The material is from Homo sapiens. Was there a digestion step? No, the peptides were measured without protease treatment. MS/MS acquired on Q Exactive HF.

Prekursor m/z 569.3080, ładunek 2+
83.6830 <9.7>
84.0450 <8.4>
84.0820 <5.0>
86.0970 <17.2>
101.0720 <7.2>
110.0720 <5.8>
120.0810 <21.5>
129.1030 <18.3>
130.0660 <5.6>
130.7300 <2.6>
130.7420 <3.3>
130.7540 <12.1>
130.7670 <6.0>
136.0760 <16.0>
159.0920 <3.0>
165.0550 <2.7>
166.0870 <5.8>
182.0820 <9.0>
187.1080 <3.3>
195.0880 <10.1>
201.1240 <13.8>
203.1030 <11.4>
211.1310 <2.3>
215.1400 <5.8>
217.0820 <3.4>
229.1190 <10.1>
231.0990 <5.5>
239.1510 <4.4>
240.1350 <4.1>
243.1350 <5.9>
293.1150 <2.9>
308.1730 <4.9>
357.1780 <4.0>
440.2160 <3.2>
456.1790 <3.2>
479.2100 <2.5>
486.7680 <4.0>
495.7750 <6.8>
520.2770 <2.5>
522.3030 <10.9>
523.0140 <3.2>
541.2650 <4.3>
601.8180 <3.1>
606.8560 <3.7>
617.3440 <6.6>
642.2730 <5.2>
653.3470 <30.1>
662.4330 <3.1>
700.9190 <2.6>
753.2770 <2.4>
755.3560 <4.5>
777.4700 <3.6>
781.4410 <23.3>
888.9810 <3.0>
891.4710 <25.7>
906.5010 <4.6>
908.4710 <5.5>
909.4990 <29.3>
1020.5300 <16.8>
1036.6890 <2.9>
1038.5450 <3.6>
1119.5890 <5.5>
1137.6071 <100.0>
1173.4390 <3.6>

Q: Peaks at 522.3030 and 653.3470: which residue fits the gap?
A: Gap 131.0440: methionine (M), residue mass 131.0405.

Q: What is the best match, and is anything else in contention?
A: VEQKMSIRF
Confidence in the match: 99%
Alternatives: none

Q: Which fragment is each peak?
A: 84.0450 is Imm-E-H2O; 84.0820 is Imm-K-NH3; 86.0970 is Imm-L/I; 101.0720 is Imm-Q; 120.0810 is Imm-F; 166.0870 is y1; 201.1240 is a2; 229.1190 is b2; 357.1780 is b3; 486.7680 is b8^2; 522.3030 is y4; 653.3470 is y5; 781.4410 is y6; 909.4990 is y7; 1020.5300 is y8-H2O; 1038.5450 is y8; 1137.6071 is precursor

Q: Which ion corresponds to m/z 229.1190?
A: m/z 229.1190 is b2: the first 2 residues (VE), charge 1+.

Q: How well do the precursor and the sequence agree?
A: Theory gives m/z 569.3079; the error is then +0.2 ppm.

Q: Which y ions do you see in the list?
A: y1, y4, y5, y6, y7 and y8.

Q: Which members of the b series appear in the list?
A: b2, b3 and b8.